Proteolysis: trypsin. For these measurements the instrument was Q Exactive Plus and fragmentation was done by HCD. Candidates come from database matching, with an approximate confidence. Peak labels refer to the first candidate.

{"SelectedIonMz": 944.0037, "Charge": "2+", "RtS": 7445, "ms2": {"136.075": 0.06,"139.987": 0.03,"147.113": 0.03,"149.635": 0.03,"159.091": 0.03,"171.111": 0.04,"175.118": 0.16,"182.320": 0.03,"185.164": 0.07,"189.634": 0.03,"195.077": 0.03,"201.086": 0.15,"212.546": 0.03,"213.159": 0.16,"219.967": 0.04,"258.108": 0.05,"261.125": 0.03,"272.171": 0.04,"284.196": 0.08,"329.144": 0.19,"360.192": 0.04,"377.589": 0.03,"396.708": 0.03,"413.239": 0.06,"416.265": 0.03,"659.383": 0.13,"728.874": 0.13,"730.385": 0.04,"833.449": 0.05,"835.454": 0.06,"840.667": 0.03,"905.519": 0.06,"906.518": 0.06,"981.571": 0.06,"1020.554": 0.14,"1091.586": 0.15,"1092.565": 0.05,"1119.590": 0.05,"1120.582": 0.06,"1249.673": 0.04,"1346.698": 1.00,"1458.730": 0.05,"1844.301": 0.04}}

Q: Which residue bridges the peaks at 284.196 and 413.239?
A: A difference of 129.043 is observed; it matches glutamate (E), residue mass 129.043.

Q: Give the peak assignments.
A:
171.111  internal VA
175.118  y1
185.164  a2
201.086  internal AE
213.159  b2
258.108  internal EQ
284.196  b3
329.144  internal AEQ
413.239  b4
416.265  y3
659.383  y6
728.874  y14-H2O++
905.519  y8
906.518  y8 isotope
1020.554  y9
1091.586  y10
1249.673  y12
1346.698  y13

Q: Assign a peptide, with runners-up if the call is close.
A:
1) VLAEQPSAADFVAATLQR	secure